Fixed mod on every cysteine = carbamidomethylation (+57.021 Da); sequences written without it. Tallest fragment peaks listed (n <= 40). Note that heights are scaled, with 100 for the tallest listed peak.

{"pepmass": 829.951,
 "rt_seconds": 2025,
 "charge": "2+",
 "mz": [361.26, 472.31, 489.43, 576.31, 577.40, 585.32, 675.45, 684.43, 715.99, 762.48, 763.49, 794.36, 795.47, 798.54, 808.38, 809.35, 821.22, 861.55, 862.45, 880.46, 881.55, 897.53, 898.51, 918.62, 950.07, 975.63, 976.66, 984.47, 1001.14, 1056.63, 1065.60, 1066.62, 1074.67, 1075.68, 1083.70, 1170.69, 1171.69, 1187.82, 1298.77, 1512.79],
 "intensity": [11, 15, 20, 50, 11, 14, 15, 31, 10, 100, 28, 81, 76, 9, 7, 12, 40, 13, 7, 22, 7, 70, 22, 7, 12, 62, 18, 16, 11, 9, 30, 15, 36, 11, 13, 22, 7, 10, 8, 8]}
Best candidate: DINELVNVSVSQTLK [very strong, 99%]
Calculated monoisotopic mass: 1657.8887 Da
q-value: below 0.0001
Protein: Protein-export membrane protein SecF (secF, A0AAC9W2F0)
Location: 216-230
Measured neutral mass: 1657.887 Da
Peak assignments:
y(3): 361.26
y(4): 489.43
y(5): 576.31
y(6): 675.45
y(7): 762.48
y(8): 861.55
y(9): 975.63
y(10): 1074.67
y(11): 1187.82
y(13)(2+): 715.99
b(4): 472.31
b(5): 585.32
b(6): 684.43
b(7): 798.54
b(8): 897.53
b(9): 984.47
b(10): 1083.70
b(11): 1170.69
b(14): 1512.79
y(10)-H2O: 1056.63
b(8)-NH3: 880.46
b(10)-H2O: 1065.60
b(12) or y(12)-H2O: 1298.77
precursor-H2O(2+): 821.22
y(5) iso1: 577.40
y(7) iso1: 763.49
y(8) iso1: 862.45
b(8)-NH3 iso1: 881.55
b(8) iso1: 898.51
y(9) iso1: 976.66
y(10) iso1: 1075.68
b(11) iso1: 1171.69

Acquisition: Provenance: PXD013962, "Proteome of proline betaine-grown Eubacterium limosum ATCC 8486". This sample is of Eubacterium limosum origin. Recorded for this sample: strain: ATCC 8486; material: cells; medium: defined medium with 50 mM proline betaine; treatment: growth substrate proline betaine. The proteins were cleaved with trypsin. MS/MS acquired on Orbitrap Fusion. Expect fragment mass errors of up to 0.5 m/z.